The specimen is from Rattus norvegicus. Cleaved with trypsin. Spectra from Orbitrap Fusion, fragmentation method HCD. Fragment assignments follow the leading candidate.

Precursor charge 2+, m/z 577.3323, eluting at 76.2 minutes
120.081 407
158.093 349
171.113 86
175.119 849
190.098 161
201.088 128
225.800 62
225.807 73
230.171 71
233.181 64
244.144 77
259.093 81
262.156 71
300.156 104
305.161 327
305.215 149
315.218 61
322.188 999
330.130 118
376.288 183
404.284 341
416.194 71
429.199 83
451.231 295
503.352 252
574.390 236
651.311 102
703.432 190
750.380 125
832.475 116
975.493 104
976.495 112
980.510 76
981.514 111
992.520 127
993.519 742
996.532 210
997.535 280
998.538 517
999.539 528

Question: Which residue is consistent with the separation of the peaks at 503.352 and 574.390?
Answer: The distance between the peaks is 71.038, which fits the residue mass of alanine (A), 71.037.

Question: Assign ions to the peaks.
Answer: 175.119: y1, 322.188: y2, 451.231: y3, 651.311: y5, 750.380: y6, 404.284: b1, 503.352: b2, 574.390: b3, 703.432: b4, 832.475: b5, 158.093: y1-NH3, 305.161: y2-NH3, 376.288: a1, 171.113: internal VA, 201.088: internal AE, 259.093: internal EE, 300.156: internal VAE, 330.130: internal AEE, 429.199: internal VAEE, 120.081: imm F, 305.215: tag ion

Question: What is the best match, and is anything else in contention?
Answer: (+304.21)-VVAEEFR (confident)

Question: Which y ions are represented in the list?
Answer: y1, y2, y3, y5 and y6.

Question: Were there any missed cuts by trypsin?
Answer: None were missed.

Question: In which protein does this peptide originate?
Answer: Apolipoprotein A-I (Apoa1, P04639), residues 162 to 168.

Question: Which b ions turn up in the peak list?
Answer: b1, b2, b3, b4 and b5.